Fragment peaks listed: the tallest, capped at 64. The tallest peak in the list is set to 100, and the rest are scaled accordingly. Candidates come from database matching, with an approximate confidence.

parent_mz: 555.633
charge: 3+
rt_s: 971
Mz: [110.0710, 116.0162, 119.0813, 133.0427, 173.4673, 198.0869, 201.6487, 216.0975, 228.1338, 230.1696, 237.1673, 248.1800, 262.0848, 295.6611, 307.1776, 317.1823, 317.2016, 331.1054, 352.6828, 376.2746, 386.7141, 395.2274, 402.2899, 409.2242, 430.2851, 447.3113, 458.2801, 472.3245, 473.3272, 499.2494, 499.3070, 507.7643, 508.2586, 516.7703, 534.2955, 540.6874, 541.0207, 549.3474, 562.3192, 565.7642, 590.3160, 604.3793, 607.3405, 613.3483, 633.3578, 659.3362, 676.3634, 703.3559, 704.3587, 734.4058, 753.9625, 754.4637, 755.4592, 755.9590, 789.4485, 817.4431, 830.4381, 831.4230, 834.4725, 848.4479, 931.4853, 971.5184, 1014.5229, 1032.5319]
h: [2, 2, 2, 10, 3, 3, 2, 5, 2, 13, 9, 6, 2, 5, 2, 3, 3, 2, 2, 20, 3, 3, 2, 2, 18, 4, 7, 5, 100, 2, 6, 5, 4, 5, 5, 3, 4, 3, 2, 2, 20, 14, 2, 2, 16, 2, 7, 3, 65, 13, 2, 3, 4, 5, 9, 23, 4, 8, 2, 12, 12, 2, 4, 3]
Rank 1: [TMT6plex]-SIC[Carbamidomethyl]NINTC[Carbamidomethyl]PK[TMT6plex] (very high)
Chemical formula: C64[13C]8H123N17[15N]2O21S2
Calculated mass: 1663.8791 Da
Bond coverage: 9 of 9
Precursor neutral mass: 1663.877 Da
Explained peaks: immonium C(cam) = 133.0427, internal-NT-H2O = 198.0869, internal-NT = 216.0975, internal-NI = 228.1338, cleaved tag = 230.1696, y2++ = 237.1673, internal-TC[Carbamidomethyl] = 262.0848, y3++ = 317.1823, b1+ = 317.2016, y1+ = 376.2746, a2+ = 402.2899, b2+ = 430.2851, y2+ = 473.3272, a3+ = 562.3192, b3+ = 590.3160, y3+ = 633.3578, a4+ = 676.3634, b4+ = 704.3587, y4+ = 734.4058, a5+ = 789.4485, b5+ = 817.4431, y5-H2O+ = 830.4381, y5-NH3+ = 831.4230, y5+ = 848.4479, b6+ = 931.4853, b7-H2O+ = 1014.5229, b7+ = 1032.5319

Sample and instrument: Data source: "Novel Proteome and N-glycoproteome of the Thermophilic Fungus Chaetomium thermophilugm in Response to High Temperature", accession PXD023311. Species: Thermochaetoides thermophila. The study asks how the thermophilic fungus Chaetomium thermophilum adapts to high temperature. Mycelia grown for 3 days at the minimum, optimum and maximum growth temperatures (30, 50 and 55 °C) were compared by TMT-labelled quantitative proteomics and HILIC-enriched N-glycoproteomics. Sample details: strain: CGMCC 3.17990; material: mycelium; medium: CCM medium; time: 3 days growth; temperature: 30, 50 and 55 °C mixed in one TMT set; fraction: 17. The proteins were cleaved with trypsin. MS/MS on Q Exactive Plus, fragmentation by HCD.